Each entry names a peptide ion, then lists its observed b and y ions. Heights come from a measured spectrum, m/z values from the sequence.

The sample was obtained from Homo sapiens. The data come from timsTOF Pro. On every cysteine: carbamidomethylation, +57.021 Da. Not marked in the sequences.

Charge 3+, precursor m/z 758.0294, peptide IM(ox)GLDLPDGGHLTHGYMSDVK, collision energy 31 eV
    m=246.18 h=825 = y2+
    m=261.13 h=459 = b2+
    m=318.15 h=540 = b3+
    m=361.21 h=779 = y3+
    m=431.23 h=366 = b4+
    m=546.26 h=412 = b5+
    m=561.77 h=482 = b11++
    m=575.78 h=494 = y10++
    m=579.28 h=412 = y5+
    m=659.34 h=569 = b6+
    m=672.82 h=360 = y12++
    m=701.33 h=598 = y13++
    m=737.36 h=610 = b14++
    m=742.34 h=302 = y6+
    m=799.37 h=529 = y7+
    m=807.37 h=732 = y15++
    m=847.40 h=773 = b16++
    m=863.91 h=424 = y16++
    m=921.43 h=993 = y17++
    m=936.42 h=354 = y8+
    m=977.97 h=999 = y18++
    m=1006.48 h=511 = y19++
    m=1013.95 h=436 = b19++
    m=1080.00 h=337 = y20++

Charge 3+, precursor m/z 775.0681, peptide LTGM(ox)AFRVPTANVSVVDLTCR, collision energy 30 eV
    m=215.14 h=536 = b2+
    m=272.16 h=346 = b3+
    m=335.15 h=355 = y2+
    m=419.20 h=748 = b4+
    m=436.20 h=333 = y3+
    m=446.74 h=558 = b8++
    m=475.24 h=779 = y8++
    m=490.23 h=272 = b5+
    m=495.27 h=588 = b9++
    m=524.78 h=164 = y9++
    m=545.79 h=402 = b10++
    m=549.28 h=376 = y4+
    m=581.31 h=675 = b11++
    m=581.80 h=571 = y10++
    m=617.32 h=493 = y11++
    m=637.30 h=908 = b6+
    m=638.33 h=380 = b12++
    m=664.31 h=268 = y5+
    m=687.86 h=324 = b13++
    m=716.37 h=459 = y13++
    m=731.38 h=471 = b14++
    m=763.38 h=619 = y6+
    m=780.91 h=999 = b15++
    m=793.40 h=593 = b7+
    m=830.45 h=571 = b16++
    m=843.95 h=134 = y15++
    m=862.45 h=501 = y7+
    m=892.47 h=355 = b8+
    m=917.49 h=471 = y16++
    m=944.50 h=160 = b18++
    m=949.48 h=826 = y8+
    m=953.00 h=337 = y17++
    m=1048.55 h=195 = y9+
    m=1055.03 h=420 = y19++
    m=1090.57 h=394 = b10+
    m=1105.56 h=260 = y20++
    m=1161.61 h=195 = b11+
    m=1162.59 h=164 = y10+

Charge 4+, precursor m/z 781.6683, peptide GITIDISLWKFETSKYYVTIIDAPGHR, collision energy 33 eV
    m=272.16 h=999 = b3+
    m=369.20 h=491 = y3+
    m=466.25 h=570 = y4+
    m=500.27 h=570 = b5+
    m=537.29 h=395 = y5+
    m=539.80 h=931 = y10++
    m=637.86 h=655 = b11++
    m=652.32 h=959 = y6+
    m=700.39 h=378 = b7+
    m=765.40 h=446 = y7+
    m=878.48 h=192 = y8+
    m=979.53 h=469 = y9+
    m=1123.59 h=220 = b19++
    m=1241.66 h=243 = y11+

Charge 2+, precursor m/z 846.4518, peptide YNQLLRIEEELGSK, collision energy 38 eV
    m=234.14 h=567 = y2+
    m=278.11 h=680 = b2+
    m=291.17 h=496 = y3+
    m=404.25 h=879 = y4+
    m=406.17 h=347 = b3+
    m=519.26 h=517 = b4+
    m=533.29 h=531 = y5+
    m=788.44 h=319 = b6+
    m=791.38 h=496 = y7+
    m=904.46 h=418 = y8+
    m=1060.56 h=999 = y9+
    m=1159.61 h=524 = b9+
    m=1288.65 h=312 = b10+
    m=1401.74 h=326 = b11+